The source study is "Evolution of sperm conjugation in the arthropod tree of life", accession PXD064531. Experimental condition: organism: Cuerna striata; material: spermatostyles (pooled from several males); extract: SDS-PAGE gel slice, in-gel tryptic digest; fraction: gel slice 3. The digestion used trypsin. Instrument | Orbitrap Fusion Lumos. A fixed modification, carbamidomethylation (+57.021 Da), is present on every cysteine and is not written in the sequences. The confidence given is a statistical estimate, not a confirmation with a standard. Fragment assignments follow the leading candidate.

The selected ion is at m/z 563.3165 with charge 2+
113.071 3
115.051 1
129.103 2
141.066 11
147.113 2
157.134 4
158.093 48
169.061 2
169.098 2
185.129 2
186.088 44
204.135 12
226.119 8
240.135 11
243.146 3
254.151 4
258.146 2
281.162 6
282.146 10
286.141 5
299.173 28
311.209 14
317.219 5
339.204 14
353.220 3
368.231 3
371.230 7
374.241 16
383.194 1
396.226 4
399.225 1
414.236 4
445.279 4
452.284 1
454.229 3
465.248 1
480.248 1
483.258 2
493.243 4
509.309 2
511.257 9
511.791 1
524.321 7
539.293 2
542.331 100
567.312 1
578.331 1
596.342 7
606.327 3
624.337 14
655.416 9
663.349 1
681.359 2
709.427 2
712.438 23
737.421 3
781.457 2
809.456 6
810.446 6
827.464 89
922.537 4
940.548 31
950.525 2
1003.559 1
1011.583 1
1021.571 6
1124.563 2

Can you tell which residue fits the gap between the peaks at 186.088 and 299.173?
Spacing 113.085 -> leucine or isoleucine (L/I), residue mass 113.084.

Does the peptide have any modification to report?
Yes, the following: deamidation on N4.

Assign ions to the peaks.
ion	m/z
y1	147.113
y2	204.135
y3	317.219
y4	374.241
y5	445.279
y6	542.331
y7	655.416
y8	712.438
y9	827.464
y9^2	414.236
y10	940.548
y11	1011.583
b2	186.088
b3	299.173
b7	681.359
y1-18	129.103
b2-17	169.061
b3-18	281.162
b3-17	282.146
b7-18	663.349
a2	158.093
internal AL-28	157.134
internal PA	169.098
internal AL	185.129
internal PAG	226.119
internal LN(deam)G	286.141
internal GLPA	339.204
internal N(deam)GLP	383.194
internal PAGIG	396.226
internal LN(deam)GL	399.225

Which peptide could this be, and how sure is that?
NALN(deam)GLPAGIGK
Match probability: 99%